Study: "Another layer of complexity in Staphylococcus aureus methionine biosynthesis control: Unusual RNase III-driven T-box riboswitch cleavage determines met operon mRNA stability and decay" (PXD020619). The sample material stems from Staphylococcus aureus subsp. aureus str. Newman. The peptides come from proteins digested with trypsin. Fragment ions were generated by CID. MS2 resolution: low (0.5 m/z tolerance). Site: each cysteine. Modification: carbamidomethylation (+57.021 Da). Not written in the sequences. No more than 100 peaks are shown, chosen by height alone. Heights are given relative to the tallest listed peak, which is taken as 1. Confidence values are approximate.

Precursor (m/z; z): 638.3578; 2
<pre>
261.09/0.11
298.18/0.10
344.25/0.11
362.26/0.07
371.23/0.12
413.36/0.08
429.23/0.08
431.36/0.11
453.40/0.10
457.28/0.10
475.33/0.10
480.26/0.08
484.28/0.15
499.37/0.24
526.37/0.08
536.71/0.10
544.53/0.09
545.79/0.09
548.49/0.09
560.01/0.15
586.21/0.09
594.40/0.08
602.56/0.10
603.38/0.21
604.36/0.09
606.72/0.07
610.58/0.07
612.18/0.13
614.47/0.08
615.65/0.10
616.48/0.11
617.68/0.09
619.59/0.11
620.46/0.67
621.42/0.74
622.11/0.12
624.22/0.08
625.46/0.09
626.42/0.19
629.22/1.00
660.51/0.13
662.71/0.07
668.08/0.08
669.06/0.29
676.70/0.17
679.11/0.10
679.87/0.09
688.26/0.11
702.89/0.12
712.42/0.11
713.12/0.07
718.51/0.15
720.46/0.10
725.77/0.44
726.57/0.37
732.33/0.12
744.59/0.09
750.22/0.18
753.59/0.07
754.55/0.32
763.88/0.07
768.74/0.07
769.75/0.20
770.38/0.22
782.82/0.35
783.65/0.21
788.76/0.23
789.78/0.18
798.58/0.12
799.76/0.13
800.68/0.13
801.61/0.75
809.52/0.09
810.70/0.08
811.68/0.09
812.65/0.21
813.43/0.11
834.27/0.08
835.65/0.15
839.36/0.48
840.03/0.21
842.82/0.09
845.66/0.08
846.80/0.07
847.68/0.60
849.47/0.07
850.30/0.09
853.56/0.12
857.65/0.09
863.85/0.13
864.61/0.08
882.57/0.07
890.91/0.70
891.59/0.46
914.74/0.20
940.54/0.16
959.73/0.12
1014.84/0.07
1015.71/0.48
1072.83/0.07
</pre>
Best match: METIGSIIYLK[Label:13C(6)15N(2)]
P(correct): 99%
Alternative assignments: none found
Modifications: a heavy SILAC label on K11 | Theoretical neutral mass: 1274.7036 Da | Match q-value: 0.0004 | Protein match: Uncharacterized protein (NWMN_2484, A0A0H3KJ09) | Position in protein: 1-11 | Species: Staphylococcus aureus
Matched peaks: 261.09 [b2], 344.25 [b3-H2O], 362.26 [b3], 413.36 [y3-H2O], 431.36 [y3], 457.28 [b4-H2O], 475.33 [b4], 526.37 [y4-H2O], 544.53 [y4], 629.22 [p-H2O²⁺], 732.33 [b7], 744.59 [y6], 801.61 [y7], 845.66 [b8], 914.74 [y8], 1015.71 [y9]